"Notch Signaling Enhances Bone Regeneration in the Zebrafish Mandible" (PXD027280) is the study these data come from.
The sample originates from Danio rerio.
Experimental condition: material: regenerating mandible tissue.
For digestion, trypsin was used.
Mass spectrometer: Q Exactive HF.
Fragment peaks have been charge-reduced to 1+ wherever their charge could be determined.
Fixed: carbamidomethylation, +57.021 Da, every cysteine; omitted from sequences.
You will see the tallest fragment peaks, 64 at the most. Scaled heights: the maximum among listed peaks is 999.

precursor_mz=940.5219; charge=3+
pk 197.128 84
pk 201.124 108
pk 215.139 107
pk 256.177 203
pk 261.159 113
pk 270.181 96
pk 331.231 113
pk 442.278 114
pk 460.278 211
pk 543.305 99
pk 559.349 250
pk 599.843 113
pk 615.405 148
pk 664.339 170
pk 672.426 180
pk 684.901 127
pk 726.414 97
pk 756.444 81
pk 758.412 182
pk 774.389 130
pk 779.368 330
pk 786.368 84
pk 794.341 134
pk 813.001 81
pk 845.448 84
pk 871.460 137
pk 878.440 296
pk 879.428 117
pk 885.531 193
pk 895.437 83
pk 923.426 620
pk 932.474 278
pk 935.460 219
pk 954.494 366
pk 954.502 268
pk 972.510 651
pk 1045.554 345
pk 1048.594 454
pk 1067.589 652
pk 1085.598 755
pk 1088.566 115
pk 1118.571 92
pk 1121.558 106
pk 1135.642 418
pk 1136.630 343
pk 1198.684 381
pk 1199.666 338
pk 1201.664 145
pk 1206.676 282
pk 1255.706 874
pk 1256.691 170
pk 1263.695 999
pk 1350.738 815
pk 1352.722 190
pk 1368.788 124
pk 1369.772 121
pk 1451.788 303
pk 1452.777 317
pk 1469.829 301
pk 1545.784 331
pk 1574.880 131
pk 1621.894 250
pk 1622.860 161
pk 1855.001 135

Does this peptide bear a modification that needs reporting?
None to report.

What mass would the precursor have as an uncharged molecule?
Multiplying (m/z − 1.00728) by 3 gives a neutral mass of 2818.544 Da.

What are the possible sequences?
RVPGTSTTATLIGLTSGASYNVIVEALK
Estimated probability: 0.99

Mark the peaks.
197.13 int VP, 215.14 int TL, 256.18 b2, 331.23 y3, 460.28 y4, 543.31 b11 2+, 559.35 y5, 599.84 b12 2+, 672.43 y6, 684.90 b14 2+, 726.41 b15-H2O 2+, 871.46 b9, 885.53 y8, 954.50 b10-H2O, 972.51 b10, 1048.59 y9, 1067.59 b11-H2O, 1085.60 b11, 1135.64 y10, 1198.68 b12, 1206.68 y11, 1255.71 b13, 1263.70 y12, 1350.74 y13, 1368.79 b14, 1451.79 y14, 1452.78 b15-NH3, 1469.83 b15, 1621.89 y16

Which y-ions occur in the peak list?
y3, y4, y5, y6, y8, y9, y10, y11, y12, y13, y14 and y16.